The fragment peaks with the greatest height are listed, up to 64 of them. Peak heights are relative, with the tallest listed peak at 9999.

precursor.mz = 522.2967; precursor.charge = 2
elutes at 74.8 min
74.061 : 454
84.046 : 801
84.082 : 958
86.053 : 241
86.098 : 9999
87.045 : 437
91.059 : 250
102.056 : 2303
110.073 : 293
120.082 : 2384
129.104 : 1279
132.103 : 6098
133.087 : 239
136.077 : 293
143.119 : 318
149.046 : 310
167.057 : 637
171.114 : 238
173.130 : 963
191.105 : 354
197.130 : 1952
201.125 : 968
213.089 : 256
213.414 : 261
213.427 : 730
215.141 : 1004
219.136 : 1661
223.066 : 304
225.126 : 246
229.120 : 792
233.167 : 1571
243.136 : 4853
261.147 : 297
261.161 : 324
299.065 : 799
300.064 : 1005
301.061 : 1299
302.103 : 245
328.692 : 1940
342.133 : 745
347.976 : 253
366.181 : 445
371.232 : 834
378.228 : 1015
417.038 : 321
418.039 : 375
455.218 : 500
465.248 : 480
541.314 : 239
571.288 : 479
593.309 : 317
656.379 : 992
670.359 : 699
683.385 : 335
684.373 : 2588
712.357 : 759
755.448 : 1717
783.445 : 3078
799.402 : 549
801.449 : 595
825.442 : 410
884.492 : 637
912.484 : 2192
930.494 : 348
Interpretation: KADQQLVEI
Probability: 45%
Not ruled out: LEDRGIVEL 30%
Observed mass: 1042.579 Da
Ion assignments (best match):
mz,ion
132.10,y1
261.15,y2
571.29,b5
684.37,b6
783.45,b7
912.48,b8
243.14,y2-18
656.38,a6
755.45,a7
884.49,a8
201.13,int(VE-28)
229.12,int(VE)
84.05,imm(E-18)
84.08,imm(K-17)
86.10,imm(L/I)
102.06,imm(E)

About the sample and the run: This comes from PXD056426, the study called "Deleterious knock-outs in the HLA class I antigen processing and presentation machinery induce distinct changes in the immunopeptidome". Taxon: Homo sapiens. Conditions of this sample: strain: HAP1; material: cultured cells; extract: HLA class I immunopeptides (W6/32 immunoprecipitation). The workflow contained no protease digestion step. Spectra were recorded on Q Exactive HF using HCD fragmentation.